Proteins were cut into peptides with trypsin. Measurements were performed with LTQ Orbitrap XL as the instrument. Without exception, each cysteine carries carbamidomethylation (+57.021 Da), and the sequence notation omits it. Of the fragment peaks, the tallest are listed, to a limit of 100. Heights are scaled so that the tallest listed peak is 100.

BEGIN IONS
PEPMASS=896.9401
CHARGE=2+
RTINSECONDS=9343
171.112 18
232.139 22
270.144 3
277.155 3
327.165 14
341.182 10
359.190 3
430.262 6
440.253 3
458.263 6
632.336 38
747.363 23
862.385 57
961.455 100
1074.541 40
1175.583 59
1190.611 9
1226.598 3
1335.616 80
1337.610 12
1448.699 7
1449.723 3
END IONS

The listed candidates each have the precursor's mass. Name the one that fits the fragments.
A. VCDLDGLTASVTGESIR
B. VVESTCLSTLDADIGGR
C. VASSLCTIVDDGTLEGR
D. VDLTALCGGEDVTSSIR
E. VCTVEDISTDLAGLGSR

It is C, VASSLCTIVDDGTLEGR. The b and y ion matches total 0 for A, 1 for B, 11 for C, 0 for D and 0 for E.

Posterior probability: 99%
Fragment assignments: 171.112 b2, 232.139 y2, 327.165 b4-H2O, 359.190 internal-ASSL, 430.262 a5, 440.253 b5-H2O, 458.263 b5, 632.336 y6, 747.363 y7, 862.385 y8, 961.455 y9, 1074.541 y10, 1175.583 y11, 1335.616 y12, 1448.699 y13